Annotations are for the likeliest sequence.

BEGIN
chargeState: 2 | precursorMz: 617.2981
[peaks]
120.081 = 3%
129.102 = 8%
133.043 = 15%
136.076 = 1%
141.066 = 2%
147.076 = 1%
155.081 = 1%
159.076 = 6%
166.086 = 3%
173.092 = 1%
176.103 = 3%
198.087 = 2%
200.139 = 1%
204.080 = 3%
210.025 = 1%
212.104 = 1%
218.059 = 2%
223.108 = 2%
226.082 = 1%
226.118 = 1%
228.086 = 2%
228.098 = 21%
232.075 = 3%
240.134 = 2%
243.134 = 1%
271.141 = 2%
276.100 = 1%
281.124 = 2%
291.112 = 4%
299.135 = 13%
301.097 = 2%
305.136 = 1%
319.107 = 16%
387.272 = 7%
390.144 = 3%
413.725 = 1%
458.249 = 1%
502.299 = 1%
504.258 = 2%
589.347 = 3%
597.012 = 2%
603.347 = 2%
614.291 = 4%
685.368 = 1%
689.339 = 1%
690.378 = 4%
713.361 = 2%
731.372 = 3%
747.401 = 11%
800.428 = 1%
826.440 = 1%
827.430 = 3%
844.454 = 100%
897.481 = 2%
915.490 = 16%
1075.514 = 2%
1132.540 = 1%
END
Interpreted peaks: 387.272 = y3, 502.299 = y4, 603.347 = y5, 690.378 = y6, 747.401 = y7, 844.454 = y8, 915.490 = y9, 458.249 = y9^2, 1075.514 = y10, 1132.540 = y11, 159.076 = b2, 319.107 = b3, 390.144 = b4, 826.440 = y8-H2O, 827.430 = y8-NH3, 413.725 = y8-H2O^2, 897.481 = y9-H2O, 141.066 = b2-H2O, 301.097 = b3-H2O, 291.112 = a3, 155.081 = int. PG, 204.080 = int. C[Carbamidomethyl]A-CO, 218.059 = int. GC[Carbamidomethyl], 226.118 = int. APG, 232.075 = int. C[Carbamidomethyl]A, 614.291 = int. PGSTDR, 133.043 = C(cam) immonium
Ranked matches:
- TGC[Carbamidomethyl]APGSTDRVL, probability 0.99
Mods: carbamidomethylation on C3
Elemental formula: C49H84N16O19S
Monoisotopic mass: 1232.5819 Da
Precursor mass error: -0.2 ppm
Matched intensity: 71%
Bonds covered: 9 of 11
Taxon: Caenorhabditis elegans
Precursor neutral mass: 1232.582 Da

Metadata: The material is from Caenorhabditis elegans. Sample conditions: strain: syp-4::ha(ie29); gfp::cosa-1(meIs8); genotype: HA-tagged SYP-4, GFP-tagged COSA-1; material: meiotic nuclei from germline; time: young adult (48 hours after L1); medium: peptone-enriched nematode growth medium with E. coli OP50; treatment: bait: anti-HA antibody (SYP-4::HA); extract: anti-HA immunoprecipitation, in-gel digestion. The proteins had been digested by chymotrypsin.